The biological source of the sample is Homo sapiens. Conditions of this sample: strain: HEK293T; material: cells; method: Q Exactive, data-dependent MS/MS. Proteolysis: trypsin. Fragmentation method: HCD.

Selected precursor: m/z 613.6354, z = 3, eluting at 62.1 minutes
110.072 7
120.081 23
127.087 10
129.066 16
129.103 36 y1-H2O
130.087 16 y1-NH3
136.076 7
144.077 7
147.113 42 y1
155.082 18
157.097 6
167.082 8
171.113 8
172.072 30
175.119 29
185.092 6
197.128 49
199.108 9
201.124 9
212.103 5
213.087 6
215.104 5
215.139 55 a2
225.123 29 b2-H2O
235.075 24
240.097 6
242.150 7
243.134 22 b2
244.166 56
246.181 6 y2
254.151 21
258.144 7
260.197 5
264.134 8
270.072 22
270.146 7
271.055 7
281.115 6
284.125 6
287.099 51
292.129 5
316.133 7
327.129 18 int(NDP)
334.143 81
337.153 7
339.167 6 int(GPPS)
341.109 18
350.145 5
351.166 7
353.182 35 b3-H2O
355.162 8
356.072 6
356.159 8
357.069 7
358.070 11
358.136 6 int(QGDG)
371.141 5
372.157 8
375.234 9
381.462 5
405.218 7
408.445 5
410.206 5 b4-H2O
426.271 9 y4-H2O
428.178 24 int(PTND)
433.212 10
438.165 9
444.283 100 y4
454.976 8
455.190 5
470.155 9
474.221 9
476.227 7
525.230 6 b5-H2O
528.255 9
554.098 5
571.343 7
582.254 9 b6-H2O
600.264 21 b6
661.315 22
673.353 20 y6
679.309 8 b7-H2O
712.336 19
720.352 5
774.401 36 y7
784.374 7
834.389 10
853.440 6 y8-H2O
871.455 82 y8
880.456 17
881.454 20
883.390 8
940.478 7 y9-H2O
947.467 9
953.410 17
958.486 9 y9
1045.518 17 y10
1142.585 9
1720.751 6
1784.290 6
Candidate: ELQGDGPPSSPTNDPTVK
Match probability: 0.90
PTMs: none | Theoretical neutral mass: 1837.8694 Da | Precursor mass error: +8.1 ppm | Matched intensity: 40% | Protein's organism: Homo sapiens | Precursor neutral mass: 1837.884 Da